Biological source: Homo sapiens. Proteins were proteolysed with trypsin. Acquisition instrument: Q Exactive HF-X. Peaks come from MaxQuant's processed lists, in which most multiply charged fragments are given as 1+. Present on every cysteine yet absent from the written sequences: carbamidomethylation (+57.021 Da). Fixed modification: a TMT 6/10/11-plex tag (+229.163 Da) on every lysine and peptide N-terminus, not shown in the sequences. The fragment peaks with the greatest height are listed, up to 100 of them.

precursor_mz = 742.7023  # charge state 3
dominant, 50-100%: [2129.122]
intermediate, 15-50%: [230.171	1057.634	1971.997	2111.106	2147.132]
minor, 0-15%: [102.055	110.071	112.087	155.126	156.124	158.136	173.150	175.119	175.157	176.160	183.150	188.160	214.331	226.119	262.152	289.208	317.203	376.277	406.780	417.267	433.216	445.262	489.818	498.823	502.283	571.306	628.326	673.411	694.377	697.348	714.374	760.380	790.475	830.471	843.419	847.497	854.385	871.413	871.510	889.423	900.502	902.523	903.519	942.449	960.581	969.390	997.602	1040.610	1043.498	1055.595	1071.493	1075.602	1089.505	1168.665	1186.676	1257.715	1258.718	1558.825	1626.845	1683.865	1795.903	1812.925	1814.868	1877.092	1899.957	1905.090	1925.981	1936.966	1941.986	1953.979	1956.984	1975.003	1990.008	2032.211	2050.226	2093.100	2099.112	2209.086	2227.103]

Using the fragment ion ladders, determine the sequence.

The neutral mass is 2225.085 Da for the 3+ precursor at m/z 742.7023.

y series, C-terminal end first, starting from the mass of water plus a proton (19.018):
y1 175.119: +156.101 = R
y2 262.152: +87.033 = S
y4 433.216: +171.064 = possibly G + N (order not shown)
y5 790.475: +357.259 = K(+229.16)
y6 847.497: +57.022 = G
y7 960.581: +113.084 = L/I
y8 1057.634: +97.053 = P
y9 1186.676: +129.042 = E
y10 1257.715: +71.039 = A
MH+ minus the last y ion: 968.38 = a stretch of undetermined residues

Reading from the N-terminal end, the b series starts at a proton (1.007):
b1 317.203: +316.196 = S with the terminal +229.16
b2 445.262: +128.059 = Q
b3 502.283: +57.021 = G
b? 969.390: +467.107 = a stretch of undetermined residues

Together the steps give SQG{467.107}AEPLGK{171.064}SR, with each open stretch written as its mass. Leu and Ile weigh the same, so both are written L.

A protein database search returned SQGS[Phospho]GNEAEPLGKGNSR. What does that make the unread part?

467.107: S[Phospho]GNE, 467.105 by calculation
171.064: GN, 171.064 by calculation
The whole peptide comes to 2225.084 Da, against 2225.085 measured.

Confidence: 0.99
Interpreted peaks: 102.055: imm(E), 112.087: imm(R-NH3), 175.119: y1, 230.171: tag ion, 262.152: y2, 289.208: a1, 317.203: b1, 417.267: a2, 433.216: y4, 445.262: b2, 502.283: b3, 571.306: b4-H3PO4, 628.326: b5-H3PO4, 790.475: y5, 830.471: y6-NH3, 847.497: y6, 871.413: b7-H3PO4, 942.449: b8-H3PO4, 960.581: y7, 969.390: b7, 1040.610: y8-NH3, 1057.634: y8, 1071.493: b9-H3PO4, 1168.665: y9-H2O, 1186.676: y9, 1257.715: y10, 1626.845: y14-H3PO4, 1683.865: y15-H3PO4